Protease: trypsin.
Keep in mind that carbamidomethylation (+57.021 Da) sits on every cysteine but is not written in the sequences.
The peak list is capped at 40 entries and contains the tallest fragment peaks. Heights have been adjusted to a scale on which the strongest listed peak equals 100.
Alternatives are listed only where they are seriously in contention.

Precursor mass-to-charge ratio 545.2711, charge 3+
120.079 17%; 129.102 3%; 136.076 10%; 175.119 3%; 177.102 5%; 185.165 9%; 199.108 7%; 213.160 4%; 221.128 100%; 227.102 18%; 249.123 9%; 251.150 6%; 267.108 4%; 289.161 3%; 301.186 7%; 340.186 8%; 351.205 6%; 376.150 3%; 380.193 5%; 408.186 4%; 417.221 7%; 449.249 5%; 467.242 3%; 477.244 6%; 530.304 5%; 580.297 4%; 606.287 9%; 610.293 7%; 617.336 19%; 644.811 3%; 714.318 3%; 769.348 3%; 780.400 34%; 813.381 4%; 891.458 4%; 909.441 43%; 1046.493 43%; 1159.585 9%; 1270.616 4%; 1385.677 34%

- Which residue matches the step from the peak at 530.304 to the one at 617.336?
  That is a gap of 87.032, so it matches serine (S) (residue mass 87.032).

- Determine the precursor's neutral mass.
  1632.791 Da, found by subtracting 1.00728 from the m/z and multiplying the difference by 3.

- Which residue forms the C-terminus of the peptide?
  Arginine, written R.

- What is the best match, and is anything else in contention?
  TFPELHEYSLQNR
Posterior probability: 99%

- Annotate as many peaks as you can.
    175.12 y1 +R
  289.16 y2 +N
  417.22 y3 +Q
  530.30 y4 +L
  617.34 y5 +S
  780.40 y6 +Y
  909.44 y7 +E
  1046.49 y8 +H
  1159.59 y9 +L
  580.30 y9²⁺
  644.81 y10²⁺ +E
  1385.68 y11 +P
  249.12 b2 +TF
  1270.62 y10-H2O
  221.13 a2
  199.11 int PE-CO
  227.10 int PE
  251.15 int LH
  267.11 int HE
  340.19 int PEL
  380.19 int ELH
  477.24 int PELH
  606.29 int PELHE
  769.35 int PELHEY
  120.08 immonium F
  136.08 immonium Y

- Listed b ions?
  b2.

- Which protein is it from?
  Acetoacetyl-CoA synthetase (SMACR_04065, A0A8S8ZZH3), residues 105 to 117.